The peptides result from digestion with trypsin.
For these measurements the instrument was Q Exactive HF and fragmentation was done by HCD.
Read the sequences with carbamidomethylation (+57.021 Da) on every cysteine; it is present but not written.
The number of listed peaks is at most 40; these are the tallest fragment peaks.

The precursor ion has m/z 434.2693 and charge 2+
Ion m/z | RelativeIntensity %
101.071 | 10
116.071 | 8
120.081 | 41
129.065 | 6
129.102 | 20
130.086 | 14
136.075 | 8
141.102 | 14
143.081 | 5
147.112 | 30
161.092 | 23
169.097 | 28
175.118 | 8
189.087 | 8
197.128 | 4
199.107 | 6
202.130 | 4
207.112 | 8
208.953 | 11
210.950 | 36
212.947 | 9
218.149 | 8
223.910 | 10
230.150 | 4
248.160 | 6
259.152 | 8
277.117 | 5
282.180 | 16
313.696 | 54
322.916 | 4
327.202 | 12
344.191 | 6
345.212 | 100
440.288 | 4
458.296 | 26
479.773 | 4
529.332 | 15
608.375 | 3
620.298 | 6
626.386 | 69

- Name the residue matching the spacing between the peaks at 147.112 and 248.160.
  The distance between the peaks is 101.048, which fits the residue mass of threonine (T), 101.048.

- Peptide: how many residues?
  9 residues.

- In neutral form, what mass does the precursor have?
  866.524 Da, where the mass equals 2 times (m/z − 1.00728).

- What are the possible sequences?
  GAIPALPTK
P(correct): 99%

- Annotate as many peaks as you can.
  101.071 (a2), 129.065 (b2), 129.102 (y1-H2O), 130.086 (y1-NH3), 141.102 (int(PA-CO)), 147.112 (y1), 169.097 (int(PA)), 199.107 (int(PT)), 230.150 (y2-H2O), 248.160 (y2), 282.180 (int(AIP)), 313.696 (y6++), 327.202 (y3-H2O), 345.212 (y3), 440.288 (y4-H2O), 458.296 (y4), 529.332 (y5), 608.375 (y6-H2O), 626.386 (y6)

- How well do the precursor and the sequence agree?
  That is an error of +1.7 ppm, since the calculated m/z is 434.2686.

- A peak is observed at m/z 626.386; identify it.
  The identity of the m/z 626.386 peak is y6: the last 6 residues (PALPTK), charge 1+.